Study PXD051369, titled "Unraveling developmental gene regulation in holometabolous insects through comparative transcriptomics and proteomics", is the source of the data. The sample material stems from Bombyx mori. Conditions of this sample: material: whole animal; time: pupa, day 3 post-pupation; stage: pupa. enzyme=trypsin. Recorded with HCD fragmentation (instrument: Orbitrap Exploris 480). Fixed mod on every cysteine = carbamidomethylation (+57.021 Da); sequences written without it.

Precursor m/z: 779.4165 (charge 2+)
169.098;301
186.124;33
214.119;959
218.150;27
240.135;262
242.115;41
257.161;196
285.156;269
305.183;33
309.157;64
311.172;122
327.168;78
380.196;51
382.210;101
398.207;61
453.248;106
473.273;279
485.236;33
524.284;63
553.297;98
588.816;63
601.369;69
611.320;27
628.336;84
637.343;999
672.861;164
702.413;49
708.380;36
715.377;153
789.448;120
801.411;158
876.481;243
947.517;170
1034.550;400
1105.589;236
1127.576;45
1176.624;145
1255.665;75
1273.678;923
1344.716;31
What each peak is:
218.150: y2 +AK
305.183: y3 +S
473.273: y5 +PA
601.369: y6 +K
702.413: y7 +T
789.448: y8 +S
876.481: y9 +S
947.517: y10 +A
1034.550: y11 +S
1105.589: y12 +A
553.297: y12 2+
1176.624: y13 +A
588.816: y13 2+
1273.678: y14 +P
637.343: y14 2+
1344.716: y15 +A
672.861: y15 2+
708.380: y16 2+ +A
214.119: b3 +AAA
285.156: b4 +A
382.210: b5 +P
453.248: b6 +A
524.284: b7 +A
611.320: b8 +S
1255.665: y14-H2O
628.336: y14-H2O 2+
186.124: a3
257.161: a4
169.098: AP internal
240.135: AAP internal
311.172: AAAP internal
327.168: PAAS internal
398.207: PAASA internal
485.236: PAASAS internal
Candidate: AAAAPAASASSTKPASAK (prob. 0.99)
Mods: none; Monoisotopic mass: 1556.8158 Da; Precursor mass error: +1.7 ppm; Protein: Ribosomal protein L23A (RpL23A, Q5UAR5); Organism: Bombyx mori; Stretches of unproven order: P14-A15, A17-K18